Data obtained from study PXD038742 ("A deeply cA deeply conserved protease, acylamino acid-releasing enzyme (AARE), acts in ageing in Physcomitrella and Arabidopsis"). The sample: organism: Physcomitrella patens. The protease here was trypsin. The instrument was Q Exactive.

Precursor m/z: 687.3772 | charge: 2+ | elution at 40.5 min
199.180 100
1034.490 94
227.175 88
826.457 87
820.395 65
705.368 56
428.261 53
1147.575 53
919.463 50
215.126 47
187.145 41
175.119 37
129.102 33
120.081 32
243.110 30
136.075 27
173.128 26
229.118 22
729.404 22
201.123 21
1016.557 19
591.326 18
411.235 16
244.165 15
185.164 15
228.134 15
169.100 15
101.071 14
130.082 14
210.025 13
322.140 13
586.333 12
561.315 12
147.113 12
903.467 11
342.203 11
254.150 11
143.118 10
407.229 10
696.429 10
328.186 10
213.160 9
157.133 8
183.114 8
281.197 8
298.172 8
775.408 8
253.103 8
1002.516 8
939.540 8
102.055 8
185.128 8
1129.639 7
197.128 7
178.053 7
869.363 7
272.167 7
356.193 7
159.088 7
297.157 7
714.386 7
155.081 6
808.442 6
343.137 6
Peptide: LLIDVDNYPGVR (confidence 99%)
Chemical formula: C62H100N16O19
Precursor mass error: +3.5 ppm
Matched intensity: 52%
Backbone bonds with an ion: 8 of 11
Peak labels: 136.075 Imm-Y; 155.081 int. PG; 175.119 y1; 199.180 a2; 201.123 int. ID-CO; 227.175 b2; 229.118 int. ID; 254.150 int. PGV; 328.186 int. IDV; 342.203 int. LID; 411.235 y4-NH3; 428.261 y4; 591.326 y5; 705.368 y6; 820.395 y7; 919.463 y8; 1034.490 y9; 1147.575 y10